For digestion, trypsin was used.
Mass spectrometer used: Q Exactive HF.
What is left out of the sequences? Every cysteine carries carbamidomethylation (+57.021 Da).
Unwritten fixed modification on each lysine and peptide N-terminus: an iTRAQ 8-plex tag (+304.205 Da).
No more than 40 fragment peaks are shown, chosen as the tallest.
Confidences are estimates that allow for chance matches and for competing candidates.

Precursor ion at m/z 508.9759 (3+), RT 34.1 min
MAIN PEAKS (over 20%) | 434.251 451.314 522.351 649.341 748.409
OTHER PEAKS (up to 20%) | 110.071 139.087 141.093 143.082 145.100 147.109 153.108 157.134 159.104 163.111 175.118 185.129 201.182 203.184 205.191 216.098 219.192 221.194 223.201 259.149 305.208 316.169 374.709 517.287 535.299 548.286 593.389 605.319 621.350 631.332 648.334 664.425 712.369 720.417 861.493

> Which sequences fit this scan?
1. ETNVLAAAK, near certain, 99%

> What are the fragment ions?
451.314 y1, 522.351 y2, 593.389 y3, 664.425 y4, 434.251 b1, 535.299 b2, 649.341 b3, 748.409 b4, 861.493 b5, 517.287 b2-H2O, 631.332 b3-H2O, 621.350 a3, 720.417 a4, 143.082 int(AA), 157.134 int(LA-CO), 185.129 int(LA), 216.098 int(TN), 305.208 cleaved tag

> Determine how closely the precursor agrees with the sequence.
The calculated m/z is 508.9784, so the error is -4.8 ppm.

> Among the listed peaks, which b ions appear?
b1, b2, b3, b4 and b5.

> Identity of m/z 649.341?
m/z 649.341 is b3: the first 3 residues (ETN), charge 1+.